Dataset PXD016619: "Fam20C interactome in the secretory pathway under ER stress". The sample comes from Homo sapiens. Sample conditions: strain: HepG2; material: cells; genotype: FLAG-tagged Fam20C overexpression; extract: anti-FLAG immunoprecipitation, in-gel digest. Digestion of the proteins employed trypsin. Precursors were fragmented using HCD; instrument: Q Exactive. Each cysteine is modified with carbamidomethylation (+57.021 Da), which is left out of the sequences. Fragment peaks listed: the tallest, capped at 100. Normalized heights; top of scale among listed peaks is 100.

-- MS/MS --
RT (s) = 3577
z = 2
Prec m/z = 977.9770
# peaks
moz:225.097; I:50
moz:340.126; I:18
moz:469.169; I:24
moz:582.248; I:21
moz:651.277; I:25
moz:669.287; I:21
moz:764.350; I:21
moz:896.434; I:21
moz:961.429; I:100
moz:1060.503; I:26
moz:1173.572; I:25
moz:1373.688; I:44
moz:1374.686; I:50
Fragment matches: b2 225.097; b3 340.126; b4 469.169; b5 582.248; b6-H2O 651.277; b6 669.287; b7-H2O 764.350; y7 961.429; y8 1060.503; y9 1173.572; y11 1373.688; y11 13C 1374.686
Matches:
1. SHDELSILVPLQQCCR | 0.99
Calculated monoisotopic mass: 1953.9401 Da
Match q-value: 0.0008
From protein: Extracellular serine/threonine protein kinase FAM20C (FAM20C, Q8IXL6)
Residues: 487-502
Stretches of unproven order: S1-H2, P10-R16